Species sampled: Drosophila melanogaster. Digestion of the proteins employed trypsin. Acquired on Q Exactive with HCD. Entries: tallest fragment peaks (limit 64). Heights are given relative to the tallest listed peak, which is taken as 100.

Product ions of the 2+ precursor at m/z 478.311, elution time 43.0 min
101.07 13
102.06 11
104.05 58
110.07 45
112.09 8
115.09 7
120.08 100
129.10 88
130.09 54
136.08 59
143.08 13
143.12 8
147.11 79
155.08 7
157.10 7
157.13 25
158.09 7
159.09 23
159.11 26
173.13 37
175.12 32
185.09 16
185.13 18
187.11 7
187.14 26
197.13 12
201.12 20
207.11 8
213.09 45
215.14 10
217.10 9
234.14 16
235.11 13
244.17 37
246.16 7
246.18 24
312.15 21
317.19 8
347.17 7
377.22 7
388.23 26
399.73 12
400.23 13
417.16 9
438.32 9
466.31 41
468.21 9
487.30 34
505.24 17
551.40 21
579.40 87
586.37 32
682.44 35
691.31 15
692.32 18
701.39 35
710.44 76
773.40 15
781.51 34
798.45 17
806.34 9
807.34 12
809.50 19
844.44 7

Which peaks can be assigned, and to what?
- 147.11: y1
- 246.18: y2
- 377.22: y3
- 466.31: b4
- 579.40: b5
- 710.44: b6
- 809.50: b7
- 129.10: y1-H2O
- 130.09: y1-NH3
- 438.32: a4
- 551.40: a5
- 682.44: a6
- 781.51: a7
- 104.05: imm(M)
- 112.09: imm(R-NH3)

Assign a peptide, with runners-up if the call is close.
RLPVIMVK
Probability: 0.95

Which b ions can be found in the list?
b4, b5, b6 and b7.

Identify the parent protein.
U3 small nucleolar ribonucleoprotein protein IMP3 (mRpS4, Q7JZ53), residues 109 to 116.